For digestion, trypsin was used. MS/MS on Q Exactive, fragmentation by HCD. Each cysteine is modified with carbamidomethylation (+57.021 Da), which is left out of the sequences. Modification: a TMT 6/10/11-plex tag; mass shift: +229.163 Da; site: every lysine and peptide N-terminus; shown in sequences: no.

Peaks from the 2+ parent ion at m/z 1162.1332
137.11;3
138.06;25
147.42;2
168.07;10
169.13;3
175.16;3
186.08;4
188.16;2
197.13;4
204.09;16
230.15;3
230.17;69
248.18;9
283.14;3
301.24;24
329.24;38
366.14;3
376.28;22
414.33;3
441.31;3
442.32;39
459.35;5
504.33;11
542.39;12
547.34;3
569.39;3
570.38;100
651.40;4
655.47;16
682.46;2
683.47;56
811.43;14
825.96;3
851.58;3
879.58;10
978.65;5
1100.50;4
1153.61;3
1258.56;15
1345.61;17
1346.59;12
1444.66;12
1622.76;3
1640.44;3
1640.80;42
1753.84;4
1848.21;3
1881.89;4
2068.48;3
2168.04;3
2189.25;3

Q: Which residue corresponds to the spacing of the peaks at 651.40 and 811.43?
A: Delta = 160.03; match: cysteine (C) with carbamidomethylation (residue mass 160.03).

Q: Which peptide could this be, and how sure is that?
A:
  VLQLPVVSGTCECFQK, very high

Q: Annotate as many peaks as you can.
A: {"570.38": "b3", "230.17": "intact tag", "683.47": "b4", "1640.80": "y12", "442.32": "b2", "329.24": "b1", "301.24": "a1", "376.28": "y1", "1345.61": "y9", "655.47": "a4", "1258.56": "y8", "811.43": "y4", "1444.66": "y10", "542.39": "a3", "504.33": "y2", "879.58": "b6", "978.65": "b7", "197.13": "int(PV)", "651.40": "y3", "1100.50": "y6", "1622.76": "y12-H2O", "169.13": "int(PV-CO)", "414.33": "a2", "1153.61": "precursor-NH3++"}

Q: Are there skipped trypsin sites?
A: It has none.

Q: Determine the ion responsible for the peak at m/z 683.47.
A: What appears at m/z 683.47 is b4, namely the first 4 residues (VLQL), charge 1+.

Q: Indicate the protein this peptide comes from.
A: Perilipin-1 (PLIN1, O60240), residues 24 to 39.